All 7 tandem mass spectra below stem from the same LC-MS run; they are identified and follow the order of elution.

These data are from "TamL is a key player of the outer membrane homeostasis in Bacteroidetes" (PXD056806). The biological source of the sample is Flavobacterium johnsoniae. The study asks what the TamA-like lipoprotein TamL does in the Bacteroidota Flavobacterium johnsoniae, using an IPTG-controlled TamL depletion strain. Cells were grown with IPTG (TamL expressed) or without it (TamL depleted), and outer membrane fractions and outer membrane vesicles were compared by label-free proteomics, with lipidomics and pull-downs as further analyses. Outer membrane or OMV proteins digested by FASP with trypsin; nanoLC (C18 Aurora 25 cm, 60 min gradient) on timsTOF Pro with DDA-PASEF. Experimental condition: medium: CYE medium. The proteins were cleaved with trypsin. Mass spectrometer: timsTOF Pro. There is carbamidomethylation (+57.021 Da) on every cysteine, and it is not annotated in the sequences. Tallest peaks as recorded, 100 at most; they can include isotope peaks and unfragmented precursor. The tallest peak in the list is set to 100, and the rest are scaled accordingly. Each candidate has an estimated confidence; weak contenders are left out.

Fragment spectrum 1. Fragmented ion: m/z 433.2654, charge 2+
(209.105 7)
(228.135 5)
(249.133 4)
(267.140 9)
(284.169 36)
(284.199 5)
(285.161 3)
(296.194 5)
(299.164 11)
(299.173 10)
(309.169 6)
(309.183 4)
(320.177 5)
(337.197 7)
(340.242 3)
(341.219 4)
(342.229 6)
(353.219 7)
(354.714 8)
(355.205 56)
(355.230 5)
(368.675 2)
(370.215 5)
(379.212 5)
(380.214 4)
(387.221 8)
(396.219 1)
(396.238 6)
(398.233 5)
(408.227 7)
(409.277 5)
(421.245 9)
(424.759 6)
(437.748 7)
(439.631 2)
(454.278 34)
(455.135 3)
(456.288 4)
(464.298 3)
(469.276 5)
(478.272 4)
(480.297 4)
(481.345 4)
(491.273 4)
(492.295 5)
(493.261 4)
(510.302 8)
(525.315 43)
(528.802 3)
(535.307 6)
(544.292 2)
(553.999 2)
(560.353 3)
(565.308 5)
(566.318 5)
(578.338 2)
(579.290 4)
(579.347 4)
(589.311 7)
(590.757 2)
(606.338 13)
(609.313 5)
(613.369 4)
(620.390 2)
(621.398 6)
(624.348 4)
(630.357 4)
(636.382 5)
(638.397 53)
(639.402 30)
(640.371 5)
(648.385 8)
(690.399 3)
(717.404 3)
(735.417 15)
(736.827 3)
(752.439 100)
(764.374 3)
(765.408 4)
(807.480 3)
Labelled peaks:
284.169	y2 +HK
355.205	y3 +A
454.278	y4 +V
525.315	y5 +A
638.397	y6 +L
752.439	y7 +N
228.135	b2 +IN
341.219	b3 +L
267.140	y2-NH3
337.197	y3-H2O
735.417	y7-NH3
424.759	p-NH3++
209.105	internal AH
284.199	internal LAV
299.173	internal NLA
379.212	internal AVAH
639.402	y6 13C
Ranked matches:
1. INLAVAHK | 0.99
Precursor neutral mass: 864.516 Da
Residues the ladder does not order: H7-K8

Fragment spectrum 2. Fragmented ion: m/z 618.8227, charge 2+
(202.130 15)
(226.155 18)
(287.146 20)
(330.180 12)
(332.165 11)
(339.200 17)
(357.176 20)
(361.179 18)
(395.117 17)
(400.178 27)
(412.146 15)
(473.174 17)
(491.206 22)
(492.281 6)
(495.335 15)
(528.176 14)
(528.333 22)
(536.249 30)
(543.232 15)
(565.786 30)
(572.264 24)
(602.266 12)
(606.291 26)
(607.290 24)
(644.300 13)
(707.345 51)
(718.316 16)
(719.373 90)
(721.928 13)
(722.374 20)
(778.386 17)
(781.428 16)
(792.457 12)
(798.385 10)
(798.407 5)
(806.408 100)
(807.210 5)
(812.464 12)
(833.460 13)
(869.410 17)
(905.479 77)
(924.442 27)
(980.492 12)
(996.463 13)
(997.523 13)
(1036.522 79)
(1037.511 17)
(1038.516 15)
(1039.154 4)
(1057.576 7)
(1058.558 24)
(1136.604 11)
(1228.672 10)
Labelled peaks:
707.345	y6
806.408	y7 +V
905.479	y8 +V
1036.522	y9 +M
332.165	b3 +TVM
Ranked matches:
1. TVMVVFNNNAK | 0.90
Precursor neutral mass: 1235.631 Da
Residues the ladder does not order: T1-V2, F6-K11

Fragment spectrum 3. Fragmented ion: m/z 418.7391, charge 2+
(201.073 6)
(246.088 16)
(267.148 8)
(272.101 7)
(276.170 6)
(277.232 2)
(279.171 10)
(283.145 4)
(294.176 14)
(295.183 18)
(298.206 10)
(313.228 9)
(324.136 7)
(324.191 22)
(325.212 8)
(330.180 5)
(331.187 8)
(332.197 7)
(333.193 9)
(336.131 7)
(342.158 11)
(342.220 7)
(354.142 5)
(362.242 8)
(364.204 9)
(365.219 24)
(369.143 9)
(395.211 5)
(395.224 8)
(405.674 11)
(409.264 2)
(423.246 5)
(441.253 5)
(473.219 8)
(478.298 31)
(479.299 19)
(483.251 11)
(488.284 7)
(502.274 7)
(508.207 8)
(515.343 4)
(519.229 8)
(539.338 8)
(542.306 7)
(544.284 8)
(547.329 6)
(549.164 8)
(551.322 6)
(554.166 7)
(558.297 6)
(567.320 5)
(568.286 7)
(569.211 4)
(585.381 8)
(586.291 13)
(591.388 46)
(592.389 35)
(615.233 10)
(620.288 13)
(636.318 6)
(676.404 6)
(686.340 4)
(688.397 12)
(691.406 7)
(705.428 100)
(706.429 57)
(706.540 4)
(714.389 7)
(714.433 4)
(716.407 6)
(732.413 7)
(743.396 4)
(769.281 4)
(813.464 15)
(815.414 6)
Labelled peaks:
294.176	y2 +FK
365.219	y3 +A
478.298	y4 +L
591.388	y5 +I
705.428	y6 +N
246.088	b2 +MN
276.170	y2-H2O
688.397	y6-NH3
332.197	internal LAF
479.299	y4 13C
592.389	y5 13C
706.429	y6 13C
Ranked matches:
1. MNILAFK | 0.99
Precursor neutral mass: 835.464 Da
Residues the ladder does not order: F6-K7

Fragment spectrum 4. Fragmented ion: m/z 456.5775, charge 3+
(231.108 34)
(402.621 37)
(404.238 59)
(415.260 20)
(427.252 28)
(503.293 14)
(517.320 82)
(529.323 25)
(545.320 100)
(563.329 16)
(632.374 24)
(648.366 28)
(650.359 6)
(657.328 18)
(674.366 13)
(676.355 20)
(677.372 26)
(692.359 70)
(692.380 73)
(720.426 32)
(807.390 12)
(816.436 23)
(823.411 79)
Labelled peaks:
563.329	y4
692.380	y5 +E
823.411	y6 +M
545.320	b5
676.355	b6 +M
674.366	y5-H2O
517.320	a5
648.366	a6
Ranked matches:
1. RGAFIMEQFLR | 0.90
Precursor neutral mass: 1366.711 Da
Residues the ladder does not order: R1-I5, Q8-R11

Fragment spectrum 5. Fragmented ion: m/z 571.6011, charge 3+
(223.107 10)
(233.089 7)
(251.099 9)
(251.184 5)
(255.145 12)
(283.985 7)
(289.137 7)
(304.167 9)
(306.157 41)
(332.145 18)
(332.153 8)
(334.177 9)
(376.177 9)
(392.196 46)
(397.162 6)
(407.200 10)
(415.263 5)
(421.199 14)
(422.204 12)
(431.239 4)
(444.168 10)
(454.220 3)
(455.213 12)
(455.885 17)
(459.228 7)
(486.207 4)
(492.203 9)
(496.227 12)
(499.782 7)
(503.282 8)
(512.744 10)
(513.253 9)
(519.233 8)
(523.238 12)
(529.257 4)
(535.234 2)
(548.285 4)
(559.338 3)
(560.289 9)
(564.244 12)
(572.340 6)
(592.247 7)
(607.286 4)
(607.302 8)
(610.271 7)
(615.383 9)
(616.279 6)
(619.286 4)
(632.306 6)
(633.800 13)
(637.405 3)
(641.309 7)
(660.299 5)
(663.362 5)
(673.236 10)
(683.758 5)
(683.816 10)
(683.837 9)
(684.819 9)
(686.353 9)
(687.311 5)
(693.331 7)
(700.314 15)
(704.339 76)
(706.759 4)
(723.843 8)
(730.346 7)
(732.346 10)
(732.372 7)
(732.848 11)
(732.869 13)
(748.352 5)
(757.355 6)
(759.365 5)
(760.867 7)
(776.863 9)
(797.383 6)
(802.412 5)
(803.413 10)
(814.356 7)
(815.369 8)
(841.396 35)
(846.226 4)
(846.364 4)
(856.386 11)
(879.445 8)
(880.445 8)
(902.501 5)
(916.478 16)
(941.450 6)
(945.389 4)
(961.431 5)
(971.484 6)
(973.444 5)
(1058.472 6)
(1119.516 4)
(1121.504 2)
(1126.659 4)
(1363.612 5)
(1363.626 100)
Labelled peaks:
306.157	y2 +MR
607.286	y5 +VSD
704.339	y6 +P
841.396	y7 +H
421.199	y7++
1119.516	y9 +FM
633.800	y10++ +F
1363.626	y11 +P
455.213	y11+++
251.099	b2 +YS
289.137	y2-NH3
687.311	y6-NH3
233.089	b2-H2O
332.153	b3-H2O
496.227	b8-H2O++
223.107	a2
392.196	internal PFF
523.238	internal PFFM
660.299	internal PFFMH
Ranked matches:
1. YSVPFFMHPVSDMR | 0.99
Precursor neutral mass: 1711.781 Da
Residues the ladder does not order: Y1-S2, F6-M7, V10-D12, M13-R14

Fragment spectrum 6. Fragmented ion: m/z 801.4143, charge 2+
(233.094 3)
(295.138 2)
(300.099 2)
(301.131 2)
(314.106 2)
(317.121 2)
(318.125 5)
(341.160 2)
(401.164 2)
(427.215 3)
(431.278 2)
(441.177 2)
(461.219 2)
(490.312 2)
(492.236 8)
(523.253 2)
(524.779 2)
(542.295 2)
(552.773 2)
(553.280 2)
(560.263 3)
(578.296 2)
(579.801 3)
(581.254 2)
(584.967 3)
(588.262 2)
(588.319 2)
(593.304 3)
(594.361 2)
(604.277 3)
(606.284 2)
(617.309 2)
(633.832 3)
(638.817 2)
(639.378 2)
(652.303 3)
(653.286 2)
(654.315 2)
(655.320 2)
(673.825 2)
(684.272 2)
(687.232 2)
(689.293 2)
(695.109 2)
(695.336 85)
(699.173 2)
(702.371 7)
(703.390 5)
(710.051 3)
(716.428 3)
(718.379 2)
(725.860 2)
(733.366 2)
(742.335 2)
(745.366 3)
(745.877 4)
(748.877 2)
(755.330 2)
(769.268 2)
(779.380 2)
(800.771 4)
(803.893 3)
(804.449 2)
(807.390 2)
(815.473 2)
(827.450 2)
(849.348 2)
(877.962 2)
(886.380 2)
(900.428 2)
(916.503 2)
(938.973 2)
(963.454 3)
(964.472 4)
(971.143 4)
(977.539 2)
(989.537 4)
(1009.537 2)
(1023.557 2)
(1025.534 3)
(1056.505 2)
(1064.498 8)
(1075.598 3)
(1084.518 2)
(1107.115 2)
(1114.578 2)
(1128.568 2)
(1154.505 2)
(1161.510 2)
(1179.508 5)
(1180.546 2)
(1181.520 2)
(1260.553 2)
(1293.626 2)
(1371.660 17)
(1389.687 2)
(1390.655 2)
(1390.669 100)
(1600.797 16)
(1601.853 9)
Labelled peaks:
492.236	y3 +WMR
702.371	y5 +PI
963.454	y7 +CT
1064.498	y8 +T
1179.508	y9 +D
1389.687	y11 +PL
695.336	y11++
639.378	b6
1161.510	y9-H2O
581.254	y9-H2O++
1371.660	y11-H2O
427.215	internal PLDT
Ranked matches:
1. IVPLDTCTPIWMR | 0.99
Precursor neutral mass: 1600.814 Da
Residues the ladder does not order: I1-V2, P3-L4, C7-T8, P9-I10, W11-R13

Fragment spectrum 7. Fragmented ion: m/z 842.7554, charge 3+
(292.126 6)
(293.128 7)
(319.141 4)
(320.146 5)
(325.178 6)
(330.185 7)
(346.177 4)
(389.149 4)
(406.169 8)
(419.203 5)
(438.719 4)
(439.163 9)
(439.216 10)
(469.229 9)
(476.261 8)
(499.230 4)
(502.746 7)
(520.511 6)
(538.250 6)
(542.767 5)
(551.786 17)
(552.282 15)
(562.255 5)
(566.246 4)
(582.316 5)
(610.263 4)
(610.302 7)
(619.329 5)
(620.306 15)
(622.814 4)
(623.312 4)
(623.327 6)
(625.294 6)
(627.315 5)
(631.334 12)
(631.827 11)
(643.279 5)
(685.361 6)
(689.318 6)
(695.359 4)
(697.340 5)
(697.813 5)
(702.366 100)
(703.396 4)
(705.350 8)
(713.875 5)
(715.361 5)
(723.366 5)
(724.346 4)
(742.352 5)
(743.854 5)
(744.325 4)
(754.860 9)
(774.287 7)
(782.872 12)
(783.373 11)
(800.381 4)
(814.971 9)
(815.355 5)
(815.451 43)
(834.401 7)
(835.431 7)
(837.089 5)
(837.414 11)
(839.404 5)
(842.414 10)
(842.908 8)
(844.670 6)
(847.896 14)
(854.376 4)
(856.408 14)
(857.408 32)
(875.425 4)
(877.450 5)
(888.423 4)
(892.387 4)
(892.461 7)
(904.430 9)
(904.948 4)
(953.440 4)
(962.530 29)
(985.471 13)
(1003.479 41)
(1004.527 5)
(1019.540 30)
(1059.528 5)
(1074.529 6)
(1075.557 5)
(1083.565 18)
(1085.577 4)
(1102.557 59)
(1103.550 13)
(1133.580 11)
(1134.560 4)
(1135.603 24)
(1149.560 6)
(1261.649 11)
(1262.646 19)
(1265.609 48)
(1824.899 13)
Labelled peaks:
702.366	y6
815.451	y7 +L
962.530	y8 +F
1019.540	y9 +G
1133.580	y10 +N
1261.649	y11 +Q
631.334	y11++
627.315	b7
875.425	b9 +FT
1003.479	b10 +Q
1102.557	b11 +V
1265.609	b12 +Y
1824.899	b17
622.814	y11-NH3++
1149.560	y21-H2O++
857.408	b9-H2O
985.471	b10-H2O
837.089	p-NH3+++
319.141	internal NGF
406.169	internal YQN
469.229	internal PEIE
623.312	y11-NH3++ 13C
Ranked matches:
1. LPNGSGTFTQVYQNGFLPEIESK | 0.90
Precursor neutral mass: 2525.244 Da
Residues the ladder does not order: L1-T7, F8-T9, P18-K23